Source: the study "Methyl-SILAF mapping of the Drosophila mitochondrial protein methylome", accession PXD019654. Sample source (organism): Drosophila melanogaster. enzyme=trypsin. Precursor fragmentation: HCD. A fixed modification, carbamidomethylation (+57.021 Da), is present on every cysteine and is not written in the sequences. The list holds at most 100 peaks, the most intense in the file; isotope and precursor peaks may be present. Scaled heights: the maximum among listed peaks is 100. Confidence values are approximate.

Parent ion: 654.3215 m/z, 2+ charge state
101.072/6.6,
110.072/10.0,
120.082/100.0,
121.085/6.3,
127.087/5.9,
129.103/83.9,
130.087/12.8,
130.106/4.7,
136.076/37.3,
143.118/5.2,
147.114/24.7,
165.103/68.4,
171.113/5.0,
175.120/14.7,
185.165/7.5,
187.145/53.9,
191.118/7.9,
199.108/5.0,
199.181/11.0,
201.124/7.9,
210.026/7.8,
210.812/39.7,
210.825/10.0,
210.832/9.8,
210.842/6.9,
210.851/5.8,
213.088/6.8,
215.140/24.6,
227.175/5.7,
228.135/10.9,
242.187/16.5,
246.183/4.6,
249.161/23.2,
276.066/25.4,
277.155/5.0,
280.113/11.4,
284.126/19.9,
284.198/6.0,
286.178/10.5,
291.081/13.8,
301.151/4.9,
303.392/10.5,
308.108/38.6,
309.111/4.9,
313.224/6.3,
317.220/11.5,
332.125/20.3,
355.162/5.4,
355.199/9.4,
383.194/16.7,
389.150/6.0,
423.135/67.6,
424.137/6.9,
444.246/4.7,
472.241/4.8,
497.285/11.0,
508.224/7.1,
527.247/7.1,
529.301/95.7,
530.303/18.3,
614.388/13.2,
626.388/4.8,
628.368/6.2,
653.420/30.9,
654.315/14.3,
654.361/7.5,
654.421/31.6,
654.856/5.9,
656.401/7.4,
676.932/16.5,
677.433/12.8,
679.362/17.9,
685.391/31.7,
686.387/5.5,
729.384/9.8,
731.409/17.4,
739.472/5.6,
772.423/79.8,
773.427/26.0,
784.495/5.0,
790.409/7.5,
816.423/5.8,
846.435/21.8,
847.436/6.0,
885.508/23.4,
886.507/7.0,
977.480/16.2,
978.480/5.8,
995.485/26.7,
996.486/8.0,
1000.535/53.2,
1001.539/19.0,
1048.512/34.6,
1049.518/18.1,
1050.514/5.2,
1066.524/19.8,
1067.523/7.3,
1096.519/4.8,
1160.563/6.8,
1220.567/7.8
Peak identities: 120.082 imm(F) | 529.301 y(5)+ | 129.103 y(1)-H2O+ | 772.423 y(8)+ | 423.135 b(3)+ | 1000.535 y(10)+ | 308.108 b(2)+ | 685.391 y(7)+ | 773.427 y(8)+ iso1 | 147.114 y(1)+ | 885.508 y(9)+ | 284.126 internal PDA | 1001.539 y(10)+ iso1 | 530.303 y(5)+ iso1 | 383.194 internal VPDA | 130.087 y(1)-NH3+ | 317.220 y(3)+ | 280.113 a(2)+ | 886.507 y(9)+ iso1 | 424.137 b(3)+ iso1 | 1160.563 y(11)+ | 121.085 imm(F) iso1 | 628.368 y(6)+ | 389.150 internal CDI | 309.111 b(2)+ iso1 | 130.106 y(1)-H2O+ iso1 | 246.183 y(2)+
Top hit: FCDISGVPDAVK
Reliability: near certain
PTMs: only the fixed ones; Theoretical neutral mass: 1306.6227 Da; Mass error: +4.4 ppm; Explained intensity: 45%; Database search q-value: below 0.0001; Species: Drosophila melanogaster; Residues the ladder does not order: P8-D9